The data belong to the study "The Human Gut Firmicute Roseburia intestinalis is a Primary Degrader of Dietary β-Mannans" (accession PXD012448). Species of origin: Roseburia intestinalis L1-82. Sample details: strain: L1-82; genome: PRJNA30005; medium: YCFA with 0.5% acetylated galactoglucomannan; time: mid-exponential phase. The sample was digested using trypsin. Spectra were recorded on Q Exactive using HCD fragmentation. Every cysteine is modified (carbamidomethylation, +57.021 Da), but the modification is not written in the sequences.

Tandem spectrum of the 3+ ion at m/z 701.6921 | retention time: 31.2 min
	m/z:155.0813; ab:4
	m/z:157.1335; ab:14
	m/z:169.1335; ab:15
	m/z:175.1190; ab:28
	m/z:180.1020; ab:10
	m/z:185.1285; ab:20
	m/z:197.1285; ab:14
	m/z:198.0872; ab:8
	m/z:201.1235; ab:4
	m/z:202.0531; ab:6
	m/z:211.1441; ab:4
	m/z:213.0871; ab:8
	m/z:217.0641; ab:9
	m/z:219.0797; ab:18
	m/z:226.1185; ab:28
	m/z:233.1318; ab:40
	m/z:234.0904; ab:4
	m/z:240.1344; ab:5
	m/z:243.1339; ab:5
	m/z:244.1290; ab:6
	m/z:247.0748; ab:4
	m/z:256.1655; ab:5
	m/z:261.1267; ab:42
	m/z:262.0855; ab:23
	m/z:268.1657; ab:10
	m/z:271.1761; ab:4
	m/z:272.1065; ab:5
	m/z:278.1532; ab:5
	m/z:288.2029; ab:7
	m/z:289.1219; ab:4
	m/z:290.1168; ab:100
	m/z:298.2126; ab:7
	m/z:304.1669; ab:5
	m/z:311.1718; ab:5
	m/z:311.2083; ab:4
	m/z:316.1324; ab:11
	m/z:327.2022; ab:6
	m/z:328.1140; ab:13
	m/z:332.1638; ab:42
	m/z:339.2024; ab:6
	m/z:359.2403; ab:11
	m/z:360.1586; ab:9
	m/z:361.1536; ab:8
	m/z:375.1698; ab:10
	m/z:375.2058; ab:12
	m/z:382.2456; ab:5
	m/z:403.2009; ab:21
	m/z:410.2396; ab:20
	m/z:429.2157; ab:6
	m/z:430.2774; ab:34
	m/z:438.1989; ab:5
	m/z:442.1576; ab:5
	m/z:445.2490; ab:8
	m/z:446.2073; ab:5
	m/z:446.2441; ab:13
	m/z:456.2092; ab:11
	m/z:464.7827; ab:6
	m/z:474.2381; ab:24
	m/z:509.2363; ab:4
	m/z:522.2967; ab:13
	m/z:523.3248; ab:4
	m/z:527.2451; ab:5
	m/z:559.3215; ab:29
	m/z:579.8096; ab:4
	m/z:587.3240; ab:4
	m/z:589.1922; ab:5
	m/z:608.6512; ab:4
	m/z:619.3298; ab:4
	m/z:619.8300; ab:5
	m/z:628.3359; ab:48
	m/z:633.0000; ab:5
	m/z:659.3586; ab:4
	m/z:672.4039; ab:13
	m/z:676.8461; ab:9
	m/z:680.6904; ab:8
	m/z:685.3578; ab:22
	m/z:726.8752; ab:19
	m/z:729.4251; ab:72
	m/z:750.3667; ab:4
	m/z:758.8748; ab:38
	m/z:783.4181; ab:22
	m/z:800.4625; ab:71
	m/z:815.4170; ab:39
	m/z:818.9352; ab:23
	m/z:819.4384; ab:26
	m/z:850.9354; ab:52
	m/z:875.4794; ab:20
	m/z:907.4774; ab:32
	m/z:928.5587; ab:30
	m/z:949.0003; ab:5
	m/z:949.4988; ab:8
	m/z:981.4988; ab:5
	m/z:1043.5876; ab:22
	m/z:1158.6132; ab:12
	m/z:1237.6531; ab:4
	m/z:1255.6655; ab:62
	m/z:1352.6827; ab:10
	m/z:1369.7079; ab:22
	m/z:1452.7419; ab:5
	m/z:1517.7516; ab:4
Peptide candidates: {"AAM[+15.9949]LAIM[+15.9949]NPDDKAGLEAALR": "98%"}
PTMs: oxidation on M3 and oxidation on M7; Calculated mass: 2102.0500 Da; Cleavages seen: 17 of 19; Protein: Electron transfer flavoprotein small subunit (carD, C7G574); Taxon: Roseburia intestinalis; Neutral mass: 2102.054 Da; Order not fixed by the main ion series: A1-M3
Annotated peaks:
y1 175.1190
y2 288.2029
y3 359.2403
y4 430.2774
y5 559.3215
y6 672.4039
y7 729.4251
y8 800.4625
y9 928.5587
y9^2 464.7827
y10 1043.5876
y10^2 522.2967
y11 1158.6132
y11^2 579.8096
y12 1255.6655
y12^2 628.3359
y13 1369.7079
y13^2 685.3578
y14^2 758.8748
y15^2 815.4170
y16^2 850.9354
y17^2 907.4774
b3 290.1168
b4 403.2009
b5 474.2381
b6 587.3240
y2-17 271.1761
y12-18 1237.6531
y12-18^2 619.3298
y13-17 1352.6827
y13-17^2 676.8461
y14-64 1452.7419
y14-64^2 726.8752
y14-17^2 750.3667
y15-64^2 783.4181
y16-64^2 818.9352
y17-64^2 875.4794
b3-64 226.1185
b3-18 272.1065
b4-64 339.2024
b5-64 410.2396
b6-64 523.3248
a4 375.2058
a5 446.2441
LA-28 internal 157.1335
LA internal 185.1285
PD internal 213.0871
AM[+15.9949] internal 219.0797
M[+15.9949]L-28 internal 233.1318
M[+15.9949]N-28 internal 234.0904
LE internal 243.1339
DK internal 244.1290
AAL internal 256.1655
M[+15.9949]L internal 261.1267
M[+15.9949]N internal 262.0855
LAI internal 298.2126
PDD internal 328.1140
AM[+15.9949]L internal 332.1638
IM[+15.9949]N internal 375.1698
NPDD internal 442.1576
M[+15.9949]LAI internal 445.2490
AIM[+15.9949]N internal 446.2073
PDDK internal 456.2092
PDDKA internal 527.2451
y12-18^2 isotope 619.8300
y16-64^2 isotope 819.4384